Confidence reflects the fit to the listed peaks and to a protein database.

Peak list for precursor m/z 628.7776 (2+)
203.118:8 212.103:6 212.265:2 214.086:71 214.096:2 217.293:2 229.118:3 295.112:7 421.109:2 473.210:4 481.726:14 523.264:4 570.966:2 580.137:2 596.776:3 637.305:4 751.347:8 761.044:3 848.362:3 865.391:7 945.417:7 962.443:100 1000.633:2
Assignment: FM[Oxidation]PNNNYNAR
Estimated probability: 0.99
Calculated mass: 1255.5404 Da
Protein match: Outer membrane protein, putative (CT0107, Q8KG61)
Protein positions: 87-96
Organism: Chlorobaculum tepidum
Order not fixed by the main ion series: F1-M2, Y7-R10
Peaks accounted for: 212.10 -> PN internal | 295.11 -> b2 | 473.21 -> y8-NH3^2 | 481.73 -> y8^2 | 523.26 -> y4 | 596.78 -> precursor-CH4SO^2 | 637.31 -> y5 | 751.35 -> y6 | 848.36 -> y7-NH3 | 865.39 -> y7 | 945.42 -> y8-NH3 | 962.44 -> y8

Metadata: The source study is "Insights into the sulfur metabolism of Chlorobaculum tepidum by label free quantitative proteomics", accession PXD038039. Sample species: Chlorobaculum tepidum TLS. Conditions of this sample: material: whole cell lysate; time: 20 hours post incubation. Proteins were cut into peptides with trypsin. The method of fragmentation was HCD.